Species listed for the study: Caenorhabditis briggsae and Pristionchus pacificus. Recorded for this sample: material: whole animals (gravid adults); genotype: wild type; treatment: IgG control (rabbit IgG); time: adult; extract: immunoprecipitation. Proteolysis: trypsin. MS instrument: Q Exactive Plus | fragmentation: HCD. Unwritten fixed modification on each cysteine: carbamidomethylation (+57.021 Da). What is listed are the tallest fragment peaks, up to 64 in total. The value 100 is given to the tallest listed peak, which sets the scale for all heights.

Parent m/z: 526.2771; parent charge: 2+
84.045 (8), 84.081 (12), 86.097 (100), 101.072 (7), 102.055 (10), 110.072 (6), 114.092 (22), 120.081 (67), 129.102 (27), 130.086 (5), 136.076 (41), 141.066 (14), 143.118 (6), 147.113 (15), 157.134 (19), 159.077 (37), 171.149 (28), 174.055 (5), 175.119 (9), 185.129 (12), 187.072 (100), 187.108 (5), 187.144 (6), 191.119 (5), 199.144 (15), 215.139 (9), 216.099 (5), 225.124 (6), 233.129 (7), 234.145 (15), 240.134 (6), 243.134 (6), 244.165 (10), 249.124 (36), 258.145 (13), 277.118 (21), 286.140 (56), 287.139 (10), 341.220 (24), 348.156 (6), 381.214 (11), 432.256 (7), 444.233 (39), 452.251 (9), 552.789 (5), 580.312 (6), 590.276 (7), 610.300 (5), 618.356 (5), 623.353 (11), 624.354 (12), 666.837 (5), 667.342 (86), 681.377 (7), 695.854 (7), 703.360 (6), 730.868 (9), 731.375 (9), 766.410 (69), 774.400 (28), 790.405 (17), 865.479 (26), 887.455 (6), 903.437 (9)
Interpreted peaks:
  147.11 y1 +K
  234.15 y2 +S
  381.21 y3 +F
  452.25 y4 +A
  580.31 y5 +Q
  667.34 y6 +S
  766.41 y7 +V
  865.48 y8 +V
  187.07 b2 +GE
  286.14 b3 +V
  129.10 y1-H2O
  130.09 y1-NH3
  159.08 a2
  258.15 a3
  171.15 int(VV-CO)
  187.11 int(VS)
  199.14 int(VV)
  216.10 int(SQ)
  84.05 imm E-H2O
  84.08 imm K-NH3
  101.07 imm Q
  102.06 imm E
  120.08 imm F
Rank 1: GEVVSQAFSK - 99%
Chemical formula: C46H74N12O16
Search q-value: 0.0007
From protein: Anaphase-promoting complex subunit 3 protein (WBGene00092124, A0A2A6BQI2)
Taxon: Pristionchus pacificus
Measured neutral mass: 1050.540 Da
Order not shown by the fragments: G1-E2